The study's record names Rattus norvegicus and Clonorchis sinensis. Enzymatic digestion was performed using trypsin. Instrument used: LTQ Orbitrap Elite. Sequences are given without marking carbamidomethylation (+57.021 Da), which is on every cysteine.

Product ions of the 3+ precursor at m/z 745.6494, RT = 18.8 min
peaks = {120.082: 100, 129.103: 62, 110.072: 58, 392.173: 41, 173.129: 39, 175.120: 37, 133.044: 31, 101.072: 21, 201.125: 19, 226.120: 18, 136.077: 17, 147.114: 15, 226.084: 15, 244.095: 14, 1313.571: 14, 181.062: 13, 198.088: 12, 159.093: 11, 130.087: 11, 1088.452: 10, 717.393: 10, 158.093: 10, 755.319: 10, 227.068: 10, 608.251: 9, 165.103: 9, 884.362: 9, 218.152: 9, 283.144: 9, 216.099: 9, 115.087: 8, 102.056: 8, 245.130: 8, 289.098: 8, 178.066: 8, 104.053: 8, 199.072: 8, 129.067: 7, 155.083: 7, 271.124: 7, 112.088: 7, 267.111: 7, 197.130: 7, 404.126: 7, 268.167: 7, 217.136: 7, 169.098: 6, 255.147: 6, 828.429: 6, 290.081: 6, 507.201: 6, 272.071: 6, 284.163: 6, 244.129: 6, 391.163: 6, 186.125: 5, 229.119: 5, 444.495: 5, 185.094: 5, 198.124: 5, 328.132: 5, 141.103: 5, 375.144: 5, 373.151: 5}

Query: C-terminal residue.
It is arginine (R).

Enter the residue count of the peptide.
It has 18 residues.

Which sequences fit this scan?
QDFCQDKPQGFEFTDGCR
Certainty: 99%
Other contenders: none

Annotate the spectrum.
imm F (120.082), y3 (392.173), y1 (175.120), imm C(cam) (133.044), a1 (101.072), b2-H2O (226.084), b2 (244.095), y11 (1313.571), y9 (1088.452), y1-NH3 (158.093), y6 (755.319), b2-NH3 (227.068), y5 (608.251), y7 (884.362), internal PQG (283.144), a2 (216.099), imm E (102.056), imm R-NH3 (112.088), internal CQD (404.126), y4 (507.201), b3 (391.163), y3-NH3 (375.144), b3-H2O (373.151)

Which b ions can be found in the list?
b2 and b3.

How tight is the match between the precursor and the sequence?
The m/z should be 745.6458 in theory, so the error is +4.8 ppm.

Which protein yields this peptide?
Uncharacterized protein (CSKR_104853, A0A8T1M0C6, Clonorchis sinensis), residues 59 to 76 (not unique: other genes encoding it, 1).

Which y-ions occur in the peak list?
y1, y3, y4, y5, y6, y7, y9 and y11.